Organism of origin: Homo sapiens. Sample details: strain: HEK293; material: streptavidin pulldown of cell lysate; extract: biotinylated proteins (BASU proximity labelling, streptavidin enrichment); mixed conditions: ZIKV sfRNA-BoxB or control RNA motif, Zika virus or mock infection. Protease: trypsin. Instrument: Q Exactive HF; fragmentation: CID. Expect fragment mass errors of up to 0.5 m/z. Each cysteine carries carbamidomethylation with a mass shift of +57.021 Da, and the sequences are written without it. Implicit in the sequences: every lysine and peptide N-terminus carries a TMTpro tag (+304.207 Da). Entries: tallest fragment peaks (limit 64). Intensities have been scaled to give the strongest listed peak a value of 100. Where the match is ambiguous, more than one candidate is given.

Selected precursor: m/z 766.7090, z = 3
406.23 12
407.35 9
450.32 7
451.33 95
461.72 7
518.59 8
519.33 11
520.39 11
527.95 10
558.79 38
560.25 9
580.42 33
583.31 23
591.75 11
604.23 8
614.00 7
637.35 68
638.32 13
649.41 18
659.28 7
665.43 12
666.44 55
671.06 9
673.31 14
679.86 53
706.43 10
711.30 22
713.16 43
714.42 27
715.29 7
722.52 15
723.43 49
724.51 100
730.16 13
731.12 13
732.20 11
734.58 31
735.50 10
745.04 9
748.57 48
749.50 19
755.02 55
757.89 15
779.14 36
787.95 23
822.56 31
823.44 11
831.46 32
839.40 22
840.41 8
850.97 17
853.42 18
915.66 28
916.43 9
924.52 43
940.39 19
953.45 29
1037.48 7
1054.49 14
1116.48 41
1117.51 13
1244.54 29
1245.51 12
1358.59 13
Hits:
  N[Deamidated]YQQNYQNSESGEK [highly likely, 90%]
Calculated mass: 2297.1057 Da; Precursor mass error: -0.2 ppm; Bonds covered: 12 of 13; From protein: Y-box-binding protein 1 (YBX1, P67809); Residues: 157-170; Protein's organism: Homo sapiens
What each peak is: y1 = 451.33, y2 = 580.42, y3 = 637.35, y4 = 724.51, y5 = 853.42, y7 = 1054.49, y7++ = 527.95, y8++ = 591.75, y9++ = 673.31, b2 = 583.31, b3 = 711.30, b4 = 839.40, b5 = 953.45, b6 = 1116.48, b6++ = 558.79, b7 = 1244.54, b8 = 1358.59, b8++ = 679.86, b9++ = 723.43, b10++ = 787.95, b11++ = 831.46, b13++ = 924.52, y4-H2O = 706.43, y6-H2O++ = 461.72, y7-NH3 = 1037.48, b7-H2O++ = 614.00, b9-H2O++ = 714.42, b11-H2O++ = 822.56, b12-H2O++ = 850.97, y6 or y13++ = 940.39, y3 13C = 638.32, b4 13C = 840.41, b6 13C = 1117.51, b7 13C = 1245.51